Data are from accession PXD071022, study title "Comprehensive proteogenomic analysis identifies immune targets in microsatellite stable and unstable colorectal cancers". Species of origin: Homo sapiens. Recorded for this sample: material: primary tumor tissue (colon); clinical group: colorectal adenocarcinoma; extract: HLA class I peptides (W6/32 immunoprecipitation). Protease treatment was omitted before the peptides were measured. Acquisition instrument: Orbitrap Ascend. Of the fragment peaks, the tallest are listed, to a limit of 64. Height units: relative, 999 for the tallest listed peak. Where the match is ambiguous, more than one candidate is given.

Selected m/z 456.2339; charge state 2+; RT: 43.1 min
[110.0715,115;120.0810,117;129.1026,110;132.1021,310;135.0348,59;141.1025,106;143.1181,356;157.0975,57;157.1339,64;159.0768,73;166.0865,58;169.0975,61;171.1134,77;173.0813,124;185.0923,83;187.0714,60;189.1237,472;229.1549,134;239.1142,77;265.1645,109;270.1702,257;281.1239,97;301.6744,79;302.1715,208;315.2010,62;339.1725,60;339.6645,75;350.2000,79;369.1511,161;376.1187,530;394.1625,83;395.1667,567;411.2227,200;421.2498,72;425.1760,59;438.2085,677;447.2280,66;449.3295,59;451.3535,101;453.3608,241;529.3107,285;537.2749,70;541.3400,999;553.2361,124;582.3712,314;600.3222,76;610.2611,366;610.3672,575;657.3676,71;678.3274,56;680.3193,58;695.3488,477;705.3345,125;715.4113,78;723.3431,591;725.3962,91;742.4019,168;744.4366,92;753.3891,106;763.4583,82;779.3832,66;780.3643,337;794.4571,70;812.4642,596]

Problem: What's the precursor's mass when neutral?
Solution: 910.453 Da, calculated as (m/z − 1.00728) × 2.

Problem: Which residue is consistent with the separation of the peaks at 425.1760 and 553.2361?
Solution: Taking the difference yields 128.0601, in agreement with glutamine (Q), residue mass 128.0586.

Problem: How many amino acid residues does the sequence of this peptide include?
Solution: The peptide has 9 residues.

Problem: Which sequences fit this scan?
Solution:
1. GETHQGIGL: 0.99

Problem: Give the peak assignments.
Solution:
132.1021  y1 +L
189.1237  y2 +G
725.3962  y7
187.0714  b2 +GE
425.1760  b4 +TH
553.2361  b5 +Q
610.2611  b6 +G
723.3431  b7 +I
780.3643  b8 +G
171.1134  y2-18
705.3345  b7-18
159.0768  a2
695.3488  a7
447.2280  precursor-18^2
110.0715  imm H

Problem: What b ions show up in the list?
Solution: b2, b4, b5, b6, b7 and b8.

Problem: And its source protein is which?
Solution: Signal transducing adapter molecule 1 (STAM, Q92783), residues 250 to 258.

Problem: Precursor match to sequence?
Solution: The m/z should be 456.2327 in theory, so the error is +2.6 ppm.

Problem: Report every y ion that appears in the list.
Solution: y1, y2 and y7.